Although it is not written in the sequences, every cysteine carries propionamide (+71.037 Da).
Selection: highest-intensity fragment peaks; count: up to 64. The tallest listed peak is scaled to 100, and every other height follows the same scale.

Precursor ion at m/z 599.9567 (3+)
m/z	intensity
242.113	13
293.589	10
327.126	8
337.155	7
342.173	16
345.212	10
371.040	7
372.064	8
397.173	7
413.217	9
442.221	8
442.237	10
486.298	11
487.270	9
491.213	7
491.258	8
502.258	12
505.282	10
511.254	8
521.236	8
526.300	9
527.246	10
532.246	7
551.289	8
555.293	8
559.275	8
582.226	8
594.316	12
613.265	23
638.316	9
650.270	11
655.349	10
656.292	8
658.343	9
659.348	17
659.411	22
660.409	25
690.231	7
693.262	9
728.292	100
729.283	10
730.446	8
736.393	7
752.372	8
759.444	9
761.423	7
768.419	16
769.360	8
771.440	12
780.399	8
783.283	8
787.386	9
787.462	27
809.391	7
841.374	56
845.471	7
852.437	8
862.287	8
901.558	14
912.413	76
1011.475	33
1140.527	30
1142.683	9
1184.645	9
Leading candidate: GDLSTALEVAIDCYEK
Match probability: 90%
Molecular formula: C77H124N18O29S
Calculated mass: 1796.8502 Da
Share of listed intensity explained: 39%
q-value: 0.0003
Protein match: Leucine-rich PPR motif-containing protein, mitochondrial (LRPPRC, P42704)
Residues: 836-851
Organism: Homo sapiens
Observed mass: 1796.848 Da
Peaks accounted for: 527.246: b6-H2O; 613.265: y4; 658.343: b7; 728.292: y5; 769.360: b8-H2O; 787.386: b8; 841.374: y6; 912.413: y7; 1011.475: y8; 1140.527: y9
Another precursor seems to contribute: NVQALEIELQSQLALK (3+), giving 413.217: b4; 526.300: b5; 659.411: y6; 787.462: y7; 1142.683: y10

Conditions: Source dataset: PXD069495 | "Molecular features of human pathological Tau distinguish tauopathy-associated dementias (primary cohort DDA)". The material is from Homo sapiens. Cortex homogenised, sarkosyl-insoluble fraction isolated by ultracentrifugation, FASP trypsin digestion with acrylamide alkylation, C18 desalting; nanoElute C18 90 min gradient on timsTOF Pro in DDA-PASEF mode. The sample: material: cerebral cortex; clinical group: chronic traumatic encephalopathy; extract: sarkosyl-insoluble fraction. Protease for the digest: trypsin. Spectrometer: timsTOF Pro.